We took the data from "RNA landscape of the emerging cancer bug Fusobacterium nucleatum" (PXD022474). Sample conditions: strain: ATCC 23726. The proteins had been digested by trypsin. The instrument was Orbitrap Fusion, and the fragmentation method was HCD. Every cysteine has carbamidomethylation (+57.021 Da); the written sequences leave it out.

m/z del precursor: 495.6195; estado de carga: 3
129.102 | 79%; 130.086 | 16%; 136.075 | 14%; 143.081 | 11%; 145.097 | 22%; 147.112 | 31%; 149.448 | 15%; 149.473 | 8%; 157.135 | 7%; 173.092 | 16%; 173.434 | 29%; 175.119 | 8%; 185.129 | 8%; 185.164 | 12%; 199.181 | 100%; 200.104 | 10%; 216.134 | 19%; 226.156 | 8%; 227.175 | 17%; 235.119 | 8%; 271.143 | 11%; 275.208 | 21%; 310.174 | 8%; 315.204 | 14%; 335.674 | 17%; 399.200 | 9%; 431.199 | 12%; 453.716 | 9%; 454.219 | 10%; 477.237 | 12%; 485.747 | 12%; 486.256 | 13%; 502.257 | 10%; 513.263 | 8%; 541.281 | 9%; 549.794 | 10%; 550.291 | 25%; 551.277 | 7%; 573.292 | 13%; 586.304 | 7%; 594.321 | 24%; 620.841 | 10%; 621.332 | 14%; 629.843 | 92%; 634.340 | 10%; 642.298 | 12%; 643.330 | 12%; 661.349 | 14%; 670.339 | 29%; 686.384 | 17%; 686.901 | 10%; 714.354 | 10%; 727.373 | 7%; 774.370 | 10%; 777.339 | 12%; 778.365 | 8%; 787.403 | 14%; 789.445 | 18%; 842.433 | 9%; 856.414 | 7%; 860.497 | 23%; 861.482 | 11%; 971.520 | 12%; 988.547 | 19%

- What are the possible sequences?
  LIAAQQAKEEQKK
Probability: 0.99
Next best: n/a

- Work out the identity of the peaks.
  147.112 -> y1, 275.208 -> y2, 661.349 -> y5, 789.445 -> y6, 860.497 -> y7, 988.547 -> y8, 594.321 -> y10(2+), 629.843 -> y11(2+), 686.384 -> y12(2+), 227.175 -> b2, 129.102 -> y1-H2O, 130.086 -> y1-NH3, 643.330 -> y5-H2O, 971.520 -> y8-NH3, 486.256 -> y8-NH3(2+), 549.794 -> y9-H2O(2+), 550.291 -> y9-NH3(2+), 620.841 -> y11-H2O(2+), 621.332 -> y11-NH3(2+), 199.181 -> a2, 143.081 -> int(AA), 157.135 -> int(IA-CO), 185.129 -> int(IA), 200.104 -> int(AQ), 399.200 -> int(AAQQ)

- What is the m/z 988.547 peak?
  m/z: 988.547 | Ion: y8 | Description: the last 8 residues (QAKEEQKK), charge 1+

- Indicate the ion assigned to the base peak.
  The signal at m/z 199.181 corresponds to a2, namely the first 2 residues (LI), charge 1+, minus CO.

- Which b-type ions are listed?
  b2.

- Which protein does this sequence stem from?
  Peptidase, M23 family (HMPREF0397_0565, D5RBI0), residues 199 to 211.